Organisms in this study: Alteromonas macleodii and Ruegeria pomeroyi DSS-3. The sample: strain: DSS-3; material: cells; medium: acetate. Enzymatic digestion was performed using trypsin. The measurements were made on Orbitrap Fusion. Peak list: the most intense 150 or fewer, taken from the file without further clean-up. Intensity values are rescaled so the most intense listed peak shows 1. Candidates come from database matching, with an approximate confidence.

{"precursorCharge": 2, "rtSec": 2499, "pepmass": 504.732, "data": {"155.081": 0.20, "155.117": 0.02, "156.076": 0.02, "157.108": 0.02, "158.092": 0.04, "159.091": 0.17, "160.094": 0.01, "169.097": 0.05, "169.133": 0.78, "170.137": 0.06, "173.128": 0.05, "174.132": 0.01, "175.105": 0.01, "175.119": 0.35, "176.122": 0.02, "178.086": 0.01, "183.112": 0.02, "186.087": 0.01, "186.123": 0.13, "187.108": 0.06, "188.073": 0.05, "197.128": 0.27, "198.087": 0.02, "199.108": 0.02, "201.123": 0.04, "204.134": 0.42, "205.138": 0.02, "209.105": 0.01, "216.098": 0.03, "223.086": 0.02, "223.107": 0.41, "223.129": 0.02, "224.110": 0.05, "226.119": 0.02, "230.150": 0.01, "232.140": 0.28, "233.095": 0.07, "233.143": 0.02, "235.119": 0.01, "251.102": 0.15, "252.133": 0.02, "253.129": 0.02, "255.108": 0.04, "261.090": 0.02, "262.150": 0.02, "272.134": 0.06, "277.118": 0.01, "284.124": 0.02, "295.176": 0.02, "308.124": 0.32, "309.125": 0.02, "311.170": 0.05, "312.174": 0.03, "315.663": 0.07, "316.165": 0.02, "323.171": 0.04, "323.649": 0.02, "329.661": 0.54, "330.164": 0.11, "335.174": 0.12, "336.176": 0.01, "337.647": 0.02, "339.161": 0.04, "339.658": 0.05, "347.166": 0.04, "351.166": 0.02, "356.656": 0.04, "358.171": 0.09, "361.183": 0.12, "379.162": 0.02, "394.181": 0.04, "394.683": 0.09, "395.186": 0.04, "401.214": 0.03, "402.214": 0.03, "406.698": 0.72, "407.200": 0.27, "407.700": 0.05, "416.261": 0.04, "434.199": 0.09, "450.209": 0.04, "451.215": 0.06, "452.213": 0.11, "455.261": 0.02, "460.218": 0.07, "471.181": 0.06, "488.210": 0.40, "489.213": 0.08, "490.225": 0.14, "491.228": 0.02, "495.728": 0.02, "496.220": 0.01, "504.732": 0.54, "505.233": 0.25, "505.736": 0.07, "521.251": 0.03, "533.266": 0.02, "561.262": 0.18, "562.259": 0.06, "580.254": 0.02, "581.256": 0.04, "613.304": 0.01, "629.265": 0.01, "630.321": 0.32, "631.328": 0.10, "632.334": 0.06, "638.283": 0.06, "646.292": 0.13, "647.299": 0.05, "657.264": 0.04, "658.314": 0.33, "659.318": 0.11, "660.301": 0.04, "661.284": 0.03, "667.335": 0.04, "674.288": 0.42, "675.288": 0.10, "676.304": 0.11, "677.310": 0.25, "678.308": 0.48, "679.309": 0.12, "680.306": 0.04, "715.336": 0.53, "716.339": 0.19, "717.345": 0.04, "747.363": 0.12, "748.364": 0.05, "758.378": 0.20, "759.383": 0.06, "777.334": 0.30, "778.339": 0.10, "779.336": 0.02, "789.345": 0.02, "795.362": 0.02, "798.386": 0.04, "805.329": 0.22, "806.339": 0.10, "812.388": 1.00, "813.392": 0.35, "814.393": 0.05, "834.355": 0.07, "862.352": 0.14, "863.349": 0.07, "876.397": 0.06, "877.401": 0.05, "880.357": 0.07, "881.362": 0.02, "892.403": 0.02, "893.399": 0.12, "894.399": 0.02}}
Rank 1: RDSEWMGK, 99%
Mods: none
Molecular formula: C42H65N13O14S
Monoisotopic mass: 1007.4495 Da
Share of listed intensity explained: 26%
Backbone bonds with an ion: 5 of 7
Source protein: Protein translocase subunit SecA 1 (secA1, Q5LWK0)
Protein's organism: Ruegeria pomeroyi
Precursor neutral mass: 1007.449 Da
Stretches of unproven order: R1-D2, S3-E4
Peak assignments:
159.091,W immonium
160.094,W immonium iso1
186.123,y(2)-H2O
187.108,y(2)-NH3
204.134,y(2)
205.138,y(2) iso1
255.108,b(2)-NH3
272.134,b(2)
335.174,y(3)
336.176,y(3) iso1
337.647,b(5)^2
471.181,b(4)-NH3
488.210,b(4)
489.213,b(4) iso1
495.728,precursor-H2O^2
496.220,precursor-NH3^2
504.732,precursor^2
505.233,precursor^2 iso1
505.736,precursor^2 iso2
521.251,y(4)
646.292,a(5)
647.299,a(5) iso1
657.264,b(5)-NH3
674.288,b(5)
675.288,b(5) iso1
777.334,a(6)
778.339,a(6) iso1
779.336,a(6) iso2
805.329,b(6)
806.339,b(6) iso1
834.355,a(7)
862.352,b(7)
863.349,b(7) iso1